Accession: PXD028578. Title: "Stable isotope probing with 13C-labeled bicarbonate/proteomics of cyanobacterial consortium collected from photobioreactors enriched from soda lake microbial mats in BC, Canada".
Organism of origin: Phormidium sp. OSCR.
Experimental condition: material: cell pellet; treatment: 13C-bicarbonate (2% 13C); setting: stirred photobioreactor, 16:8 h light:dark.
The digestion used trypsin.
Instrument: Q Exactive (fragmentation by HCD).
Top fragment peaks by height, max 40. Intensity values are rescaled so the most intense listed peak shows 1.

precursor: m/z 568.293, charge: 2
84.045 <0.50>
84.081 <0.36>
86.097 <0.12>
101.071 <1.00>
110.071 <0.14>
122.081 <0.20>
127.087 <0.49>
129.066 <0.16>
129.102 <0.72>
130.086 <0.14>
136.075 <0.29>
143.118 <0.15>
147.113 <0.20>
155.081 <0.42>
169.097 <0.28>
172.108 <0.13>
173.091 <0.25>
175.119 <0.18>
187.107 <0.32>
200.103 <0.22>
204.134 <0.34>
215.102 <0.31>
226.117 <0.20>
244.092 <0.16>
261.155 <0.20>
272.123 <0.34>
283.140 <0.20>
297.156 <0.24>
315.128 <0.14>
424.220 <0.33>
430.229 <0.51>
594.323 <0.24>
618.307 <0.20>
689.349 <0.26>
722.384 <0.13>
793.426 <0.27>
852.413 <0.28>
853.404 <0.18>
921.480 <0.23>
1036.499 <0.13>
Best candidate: VDGAAQAVYNK, near certain
Cleavages seen: 9 of 10
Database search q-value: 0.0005
Measured neutral mass: 1134.571 Da
Specificity: one end was not made by the enzyme
Order not fixed by the main ion series: A7-V8
Peaks accounted for:
84.045 <0.50> immonium Q-NH3
84.081 <0.36> immonium K-NH3
86.097 <0.12> ?
101.071 <1.00> immonium Q
110.071 <0.14> ?
122.081 <0.20> ?
127.087 <0.49> ?
129.066 <0.16> ?
129.102 <0.72> y1-H2O
130.086 <0.14> y1-NH3
136.075 <0.29> immonium Y
143.118 <0.15> ?
147.113 <0.20> y1
155.081 <0.42> ?
169.097 <0.28> ?
172.108 <0.13> ?
173.091 <0.25> ?
175.119 <0.18> ?
187.107 <0.32> a2
200.103 <0.22> int GAA
204.134 <0.34> ?
215.102 <0.31> b2
226.117 <0.20> ?
244.092 <0.16> int DGA
261.155 <0.20> y2
272.123 <0.34> b3
283.140 <0.20> ?
297.156 <0.24> ?
315.128 <0.14> int DGAA
424.220 <0.33> y3
430.229 <0.51> ?
594.323 <0.24> y5
618.307 <0.20> ?
689.349 <0.26> ?
722.384 <0.13> y6
793.426 <0.27> y7
852.413 <0.28> ?
853.404 <0.18> ?
921.480 <0.23> y9
1036.499 <0.13> y10